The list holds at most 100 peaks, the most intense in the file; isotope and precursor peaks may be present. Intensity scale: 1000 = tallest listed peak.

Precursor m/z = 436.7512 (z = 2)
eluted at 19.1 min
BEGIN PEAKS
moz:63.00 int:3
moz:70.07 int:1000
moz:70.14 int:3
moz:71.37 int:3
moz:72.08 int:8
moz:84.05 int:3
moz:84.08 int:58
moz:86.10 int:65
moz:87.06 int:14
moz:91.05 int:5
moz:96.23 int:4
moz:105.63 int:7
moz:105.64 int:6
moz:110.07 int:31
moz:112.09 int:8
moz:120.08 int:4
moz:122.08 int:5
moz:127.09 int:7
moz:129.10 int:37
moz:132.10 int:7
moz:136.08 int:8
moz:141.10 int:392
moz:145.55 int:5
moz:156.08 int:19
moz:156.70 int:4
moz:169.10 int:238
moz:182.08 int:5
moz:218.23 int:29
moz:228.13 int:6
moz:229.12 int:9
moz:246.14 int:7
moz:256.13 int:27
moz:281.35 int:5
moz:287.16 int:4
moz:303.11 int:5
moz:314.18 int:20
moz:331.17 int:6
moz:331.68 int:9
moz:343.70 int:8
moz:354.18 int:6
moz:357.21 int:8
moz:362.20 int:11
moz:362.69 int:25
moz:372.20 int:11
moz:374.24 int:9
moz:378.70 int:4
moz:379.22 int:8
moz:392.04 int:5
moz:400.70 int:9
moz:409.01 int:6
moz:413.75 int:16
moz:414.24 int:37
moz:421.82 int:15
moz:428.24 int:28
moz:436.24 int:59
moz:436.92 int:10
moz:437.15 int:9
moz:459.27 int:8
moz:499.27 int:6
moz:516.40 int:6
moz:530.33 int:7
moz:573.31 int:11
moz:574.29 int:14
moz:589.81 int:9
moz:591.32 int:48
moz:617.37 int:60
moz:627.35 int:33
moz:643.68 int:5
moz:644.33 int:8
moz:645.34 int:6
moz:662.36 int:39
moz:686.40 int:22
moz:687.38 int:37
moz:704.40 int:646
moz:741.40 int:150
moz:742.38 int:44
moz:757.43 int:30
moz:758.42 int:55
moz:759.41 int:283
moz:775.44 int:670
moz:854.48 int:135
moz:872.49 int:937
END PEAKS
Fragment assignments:
132.10  y1
246.14  y2
374.24  y3
617.37  y5
704.40  y6
775.44  y7
169.10  b2
256.13  b3
499.27  b5
627.35  b6
314.18  b6²⁺
741.40  b7
229.12  y2-NH3
686.40  y6-H2O
687.38  y6-NH3
343.70  y6-H2O²⁺
757.43  y7-H2O
758.42  y7-NH3
362.20  b7-H2O²⁺
362.69  b7-NH3²⁺
141.10  a2
228.13  a3
428.24  prec-NH3²⁺
872.49  prec
331.17  int SSR
70.07  immonium P
84.08  immonium K-NH3
86.10  immonium L/I
87.06  immonium N
112.09  immonium R-NH3
Candidate: PASSRKNL (confidence 0.99)
Modifications: none
Formula: C36H65N13O12
Theoretical neutral mass: 871.4876 Da
Mass error: +0.3 ppm
Explained intensity: 81%
Bond coverage: 6 of 7
Protein's organism: Homo sapiens
Measured neutral mass: 871.488 Da
Order not fixed by the main ion series: S4-R5

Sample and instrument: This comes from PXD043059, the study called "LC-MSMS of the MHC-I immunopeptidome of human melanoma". This one is from Homo sapiens. Conditions of this sample: extract: MHC class I immunoprecipitated peptides. A protease was not used on the sample before the peptides were measured. The peptides were measured on orbitrap.